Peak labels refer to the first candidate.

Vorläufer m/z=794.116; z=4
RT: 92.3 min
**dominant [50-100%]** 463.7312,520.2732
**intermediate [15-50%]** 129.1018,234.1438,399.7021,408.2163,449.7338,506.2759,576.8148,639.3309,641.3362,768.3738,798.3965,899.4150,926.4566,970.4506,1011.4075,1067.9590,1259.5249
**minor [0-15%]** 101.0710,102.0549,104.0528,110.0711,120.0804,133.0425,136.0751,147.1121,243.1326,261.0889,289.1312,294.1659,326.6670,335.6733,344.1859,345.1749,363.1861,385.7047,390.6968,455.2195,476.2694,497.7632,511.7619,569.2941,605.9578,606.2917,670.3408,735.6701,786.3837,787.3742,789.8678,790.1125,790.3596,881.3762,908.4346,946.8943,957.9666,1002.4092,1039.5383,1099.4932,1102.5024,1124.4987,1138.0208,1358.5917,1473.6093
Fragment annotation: 147.11 is y1 +K; 234.14 is y2 +S; 363.19 is y3 +E; 476.27 is y4 +L; 639.33 is y5 +Y; 768.37 is y6 +E; 899.42 is y7 +M; 970.45 is y8 +A; 1099.49 is y9 +E; 1259.52 is y10 +C[Carbamidomethyl]; 1358.59 is y11 +V; 1473.61 is y12 +D; 881.38 is y14++ +C[Carbamidomethyl]K; 946.89 is y15++ +M; 1011.41 is y16++ +E; 1067.96 is y17++ +L; 1124.50 is y18++ +L; 294.17 is b2 +HR; 569.29 is b4 +FQ; 670.34 is b5 +T; 335.67 is b5++; 798.40 is b6 +Q; 399.70 is b6++; 926.46 is b7 +Q; 463.73 is b7++; 1039.54 is b8 +L; 520.27 is b8++; 576.81 is b9++ +L; 641.34 is b10++ +E; 908.43 is b14++; 605.96 is b14+++; 957.97 is b15++ +V; 1102.50 is b17++ +C[Carbamidomethyl]E; 1138.02 is b18++ +A; 129.10 is y1-H2O; 345.17 is y3-H2O; 1002.41 is y16-H2O++; 326.67 is b5-H2O++; 390.70 is b6-H2O++; 455.22 is b7-NH3++; 511.76 is b8-NH3++; 243.13 is internal LE; 261.09 is internal EM; 289.13 is internal C[Carbamidomethyl]K; 101.07 is immonium Q; 102.05 is immonium E; 104.05 is immonium M; 110.07 is immonium H; 120.08 is immonium F; 133.04 is immonium C(cam); 136.08 is immonium Y; 606.29 is b14+++ isotope
First choice: HRFQTQQLLEMC[Carbamidomethyl]KDVC[Carbamidomethyl]EAMEYLESK (99%)
Modifications: carbamidomethylation on C12 and carbamidomethylation on C16; Calculated mass: 3172.4450 Da

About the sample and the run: In terms of species, the sample is from Homo sapiens. Experimental condition: extract: whole proteome; method: triplex SILAC (light/medium/heavy), basic reversed-phase fractionation, Q Exactive; silac mix: light lenalidomide 1 uM, medium lenalidomide 10 uM, heavy DMSO; fraction: 14. For digestion, trypsin was used. Fragmentation was carried out by HCD.